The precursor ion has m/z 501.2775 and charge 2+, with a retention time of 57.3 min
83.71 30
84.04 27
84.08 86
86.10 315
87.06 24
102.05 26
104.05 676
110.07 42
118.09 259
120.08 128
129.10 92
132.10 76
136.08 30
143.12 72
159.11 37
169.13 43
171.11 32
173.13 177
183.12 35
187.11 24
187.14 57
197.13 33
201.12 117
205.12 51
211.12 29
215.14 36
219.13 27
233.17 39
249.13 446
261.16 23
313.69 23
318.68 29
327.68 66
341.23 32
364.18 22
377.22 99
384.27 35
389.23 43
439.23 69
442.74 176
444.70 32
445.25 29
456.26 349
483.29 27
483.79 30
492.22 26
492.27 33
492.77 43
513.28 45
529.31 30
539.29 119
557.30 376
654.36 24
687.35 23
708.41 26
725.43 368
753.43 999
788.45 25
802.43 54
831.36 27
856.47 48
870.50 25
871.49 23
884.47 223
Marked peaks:
y1: 118.09
y2: 249.13
y4: 445.25
b3: 341.23
b4: 456.26
b5: 557.30
b6: 654.36
b6(2+): 327.68
b7: 753.43
b7(2+): 377.22
b8: 884.47
b8(2+): 442.74
b2-17: 211.12
b4-17: 439.23
b5-18: 539.29
b6-18(2+): 318.68
a5: 529.31
a7: 725.43
a8: 856.47
parent-18(2+): 492.27
int(PV-28): 169.13
int(PV): 197.13
immonium L/I: 86.10
immonium M: 104.05
Peptide candidates: {"RALDTPVMV": "very strong"}
Elemental formula: C43H76N12O13S
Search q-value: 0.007
Taxon: Homo sapiens
Observed mass: 1000.540 Da

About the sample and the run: In terms of species, the sample is from Homo sapiens. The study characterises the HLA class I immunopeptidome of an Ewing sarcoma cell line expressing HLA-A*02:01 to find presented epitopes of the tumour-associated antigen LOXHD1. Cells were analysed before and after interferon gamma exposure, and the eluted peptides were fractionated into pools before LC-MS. Enzyme: none (no digestion step). Spectra were acquired by HCD fragmentation; the instrument was Orbitrap Fusion.